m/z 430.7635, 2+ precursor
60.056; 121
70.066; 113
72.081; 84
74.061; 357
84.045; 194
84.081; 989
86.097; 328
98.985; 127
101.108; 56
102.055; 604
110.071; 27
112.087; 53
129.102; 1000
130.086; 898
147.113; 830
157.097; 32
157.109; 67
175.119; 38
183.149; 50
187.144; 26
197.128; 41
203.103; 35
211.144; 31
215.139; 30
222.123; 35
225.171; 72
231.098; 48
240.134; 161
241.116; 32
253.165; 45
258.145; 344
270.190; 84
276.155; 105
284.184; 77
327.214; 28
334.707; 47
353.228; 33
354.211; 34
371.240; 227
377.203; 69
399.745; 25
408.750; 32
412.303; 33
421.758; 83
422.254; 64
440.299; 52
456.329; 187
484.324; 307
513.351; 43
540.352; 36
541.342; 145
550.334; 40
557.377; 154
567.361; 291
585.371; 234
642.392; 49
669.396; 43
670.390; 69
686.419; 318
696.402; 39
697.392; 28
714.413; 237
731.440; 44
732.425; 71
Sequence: RLTLTEK, 0.99
PTMs: none
Monoisotopic mass: 859.5127 Da
Precursor mass error: -0.3 ppm
Backbone bonds with an ion: 5 of 6
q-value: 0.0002
Stretches of unproven order: R1-L2
Peak annotations: 74.061 = Imm-T | 84.045 = Imm-E-H2O | 84.081 = Imm-K-NH3 | 86.097 = Imm-L/I | 101.108 = Imm-K | 102.055 = Imm-E | 112.087 = Imm-R-NH3 | 129.102 = y1-H2O | 130.086 = y1-NH3 | 147.113 = y1 | 187.144 = internal-LT-CO | 197.128 = internal-LT-H2O | 203.103 = internal-TE-CO | 215.139 = internal-LT | 231.098 = internal-TE | 253.165 = b2-NH3 | 258.145 = y2-H2O | 270.190 = b2 | 276.155 = y2 | 284.184 = b5-H2O++ | 353.228 = b3-H2O | 354.211 = b3-NH3 | 371.240 = b3 | 377.203 = y3 | 421.758 = p-H2O++ | 422.254 = p-NH3++ | 456.329 = a4 | 484.324 = b4 | 557.377 = a5 | 567.361 = b5-H2O | 585.371 = b5 | 686.419 = a6 | 696.402 = b6-H2O | 697.392 = b6-NH3 | 714.413 = b6

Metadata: Cleaved with trypsin. Fragmentation used: HCD.